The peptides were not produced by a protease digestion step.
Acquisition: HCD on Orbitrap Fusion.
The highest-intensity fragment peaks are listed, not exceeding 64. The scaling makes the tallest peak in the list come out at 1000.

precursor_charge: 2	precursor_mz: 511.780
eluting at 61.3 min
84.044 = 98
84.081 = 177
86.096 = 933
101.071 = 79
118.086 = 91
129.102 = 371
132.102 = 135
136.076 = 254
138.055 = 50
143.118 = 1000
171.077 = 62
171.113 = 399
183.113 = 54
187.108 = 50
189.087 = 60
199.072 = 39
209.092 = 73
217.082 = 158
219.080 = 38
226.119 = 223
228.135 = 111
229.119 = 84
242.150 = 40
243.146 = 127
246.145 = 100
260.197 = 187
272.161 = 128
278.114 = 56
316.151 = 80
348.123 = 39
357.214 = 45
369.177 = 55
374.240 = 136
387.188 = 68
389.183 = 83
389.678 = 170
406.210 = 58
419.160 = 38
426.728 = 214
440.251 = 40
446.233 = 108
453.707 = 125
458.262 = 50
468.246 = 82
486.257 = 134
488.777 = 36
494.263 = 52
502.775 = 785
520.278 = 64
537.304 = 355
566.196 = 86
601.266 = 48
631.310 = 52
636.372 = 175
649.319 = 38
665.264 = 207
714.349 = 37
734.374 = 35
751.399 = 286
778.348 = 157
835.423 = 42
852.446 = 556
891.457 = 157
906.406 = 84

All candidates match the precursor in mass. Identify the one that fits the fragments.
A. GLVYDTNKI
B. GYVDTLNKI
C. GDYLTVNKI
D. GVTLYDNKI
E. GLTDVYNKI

Answer: E

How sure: 99%
Peaks accounted for: {"imm(K-NH3)": 84.081, "imm(L/I)": 86.096, "y1": 132.102, "imm(Y)": 136.076, "a2": 143.118, "b2": 171.113, "TD-CO internal": 189.087, "TD-H2O internal": 199.072, "TD internal": 217.082, "NK internal": 243.146, "y2": 260.197, "b3": 272.161, "YN internal": 278.114, "TDV internal": 316.151, "y3-NH3": 357.214, "b4-H2O": 369.177, "y3": 374.240, "b4": 387.188, "YNK internal": 406.210, "y7 2+": 426.728, "b8 2+": 446.233, "a5": 458.262, "b5-H2O": 468.246, "b5": 486.257, "precursor-H2O 2+": 502.775, "y4-NH3": 520.278, "y4": 537.304, "b6-H2O": 631.310, "y5": 636.372, "b6": 649.319, "y6-NH3": 734.374, "y6": 751.399, "y7-NH3": 835.423, "y7": 852.446, "b8": 891.457}